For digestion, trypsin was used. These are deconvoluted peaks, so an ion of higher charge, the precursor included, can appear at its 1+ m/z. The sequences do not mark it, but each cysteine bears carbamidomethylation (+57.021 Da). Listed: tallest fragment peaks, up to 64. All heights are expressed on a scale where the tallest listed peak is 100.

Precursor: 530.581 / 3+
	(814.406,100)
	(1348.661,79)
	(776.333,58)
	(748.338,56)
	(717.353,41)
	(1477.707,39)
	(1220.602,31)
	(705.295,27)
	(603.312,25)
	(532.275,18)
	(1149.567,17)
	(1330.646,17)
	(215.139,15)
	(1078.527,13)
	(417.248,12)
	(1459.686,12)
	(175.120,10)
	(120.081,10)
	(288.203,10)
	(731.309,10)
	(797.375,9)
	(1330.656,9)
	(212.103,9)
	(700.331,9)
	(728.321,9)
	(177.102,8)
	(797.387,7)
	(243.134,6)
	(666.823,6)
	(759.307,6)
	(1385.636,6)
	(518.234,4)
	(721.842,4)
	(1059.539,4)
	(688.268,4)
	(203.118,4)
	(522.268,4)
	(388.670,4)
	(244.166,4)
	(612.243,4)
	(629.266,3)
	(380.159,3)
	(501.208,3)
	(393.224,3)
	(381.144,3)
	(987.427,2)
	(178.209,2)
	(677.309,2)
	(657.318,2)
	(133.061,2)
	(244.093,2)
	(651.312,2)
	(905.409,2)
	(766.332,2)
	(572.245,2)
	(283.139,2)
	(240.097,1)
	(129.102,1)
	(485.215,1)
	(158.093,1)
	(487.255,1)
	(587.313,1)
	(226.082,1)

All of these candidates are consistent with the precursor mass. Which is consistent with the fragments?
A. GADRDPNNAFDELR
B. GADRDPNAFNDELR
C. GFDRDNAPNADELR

(C)
Matched b and y ion counts: 5 for A, 5 for B and 12 for C.

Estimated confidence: 0.99
Explained peaks:
| m/z | ion |
|---|---|
| 120.081 | imm F |
| 158.093 | y1-NH3 |
| 175.120 | y1 |
| 177.102 | a2 |
| 212.103 | int. PN |
| 215.139 | int. EL-CO |
| 243.134 | int. EL |
| 283.139 | int. NAP |
| 288.203 | y2 |
| 380.159 | b7-NH3^2 |
| 388.670 | b7^2 |
| 417.248 | y3 |
| 485.215 | b9-H2O^2 |
| 501.208 | int. DRDN |
| 532.275 | y4 |
| 603.312 | y5 |
| 688.268 | b6-NH3 |
| 700.331 | y6-NH3 |
| 705.295 | b6 |
| 717.353 | y6 |
| 748.338 | a7 |
| 759.307 | b7-NH3 |
| 776.333 | b7 |
| 797.375 | y7-NH3 |
| 814.406 | y7 |
| 987.427 | b9 |
| 1385.636 | y12 |